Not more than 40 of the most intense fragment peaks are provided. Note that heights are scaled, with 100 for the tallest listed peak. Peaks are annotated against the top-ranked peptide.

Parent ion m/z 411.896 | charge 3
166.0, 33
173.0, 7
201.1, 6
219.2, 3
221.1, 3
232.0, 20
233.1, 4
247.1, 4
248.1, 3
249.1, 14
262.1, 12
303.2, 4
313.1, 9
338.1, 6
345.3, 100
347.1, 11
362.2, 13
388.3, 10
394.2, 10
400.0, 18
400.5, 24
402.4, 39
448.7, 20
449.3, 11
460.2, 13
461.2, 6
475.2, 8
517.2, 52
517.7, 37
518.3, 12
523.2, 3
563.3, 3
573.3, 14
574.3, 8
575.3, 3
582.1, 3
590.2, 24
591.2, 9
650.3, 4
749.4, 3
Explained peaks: 303.2 y2, 563.3 y4, 650.3 y5, 749.4 y6, 448.7 y7^2, 517.2 y8^2, 345.3 y8^3, 582.1 y9^2, 388.3 y9^3, 201.1 b2, 338.1 b3, 173.0 a2
Sequence: AEHFVSFLKR 0.99
Modifications: none | Calculated monoisotopic mass: 1232.6666 Da | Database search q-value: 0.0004 | Protein: General transcription and DNA repair factor IIH helicase subunit XPD/RAD3 (RAD3, P06839) | Protein positions: 328-337 | Order not fixed by the main ion series: F7-L8, K9-R10

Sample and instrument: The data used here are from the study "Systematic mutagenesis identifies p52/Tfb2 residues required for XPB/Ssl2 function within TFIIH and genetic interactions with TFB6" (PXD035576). Biological source: Saccharomyces cerevisiae. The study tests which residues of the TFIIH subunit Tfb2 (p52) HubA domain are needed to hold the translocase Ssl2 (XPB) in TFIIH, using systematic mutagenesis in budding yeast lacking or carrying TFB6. Experimental condition: material: Rad3-protein A immunoprecipitate (TFIIH) from whole-cell extract; medium: CSM minus leucine; extract: IgG pull-down, TEV elution, trypsin digest. Protease: trypsin. What were the spectra measured on? Orbitrap Eclipse. Low-resolution MS/MS; allow 0.5 m/z on fragment masses.